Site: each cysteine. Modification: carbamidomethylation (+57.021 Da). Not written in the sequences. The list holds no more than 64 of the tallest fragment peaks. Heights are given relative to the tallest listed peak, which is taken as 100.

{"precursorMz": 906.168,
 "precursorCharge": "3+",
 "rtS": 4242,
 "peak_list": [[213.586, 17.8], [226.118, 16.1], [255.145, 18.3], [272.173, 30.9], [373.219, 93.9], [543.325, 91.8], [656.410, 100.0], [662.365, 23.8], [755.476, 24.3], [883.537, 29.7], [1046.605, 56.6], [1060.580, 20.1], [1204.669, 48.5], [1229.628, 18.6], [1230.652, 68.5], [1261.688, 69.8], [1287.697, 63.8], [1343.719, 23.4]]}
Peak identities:
| m/z | ion |
|---|---|
| 272.173 | y2 +PR |
| 373.219 | y3 +T |
| 543.325 | y5 +GI |
| 656.410 | y6 +I |
| 755.476 | y7 +V |
| 883.537 | y8 +Q |
| 1046.605 | y9 +Y |
| 1204.669 | y11 +GT |
| 1261.688 | y12 +G |
| 662.365 | b6 |
| 1060.580 | b10 |
| 1287.697 | b13 +LGG |
| 255.145 | y2-17 |
| 226.118 | internal-GPA |
Best hit: VPLSQHPTVTLGGPAGGTYQVIGITPR
Match probability: 90%
Mods: none
Theoretical neutral mass: 2715.4708 Da
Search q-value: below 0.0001
Order not shown by the fragments: V1-H6, P7-T10, L11-G13, P14-A15, G17-T18, G23-I24, P26-R27

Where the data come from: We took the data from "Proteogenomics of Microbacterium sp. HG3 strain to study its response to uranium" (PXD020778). The sample derives from Microbacterium sp. Sample details: strain: HG3. Digest: trypsin. The mass spectrometer used for acquisition was Q Exactive HF.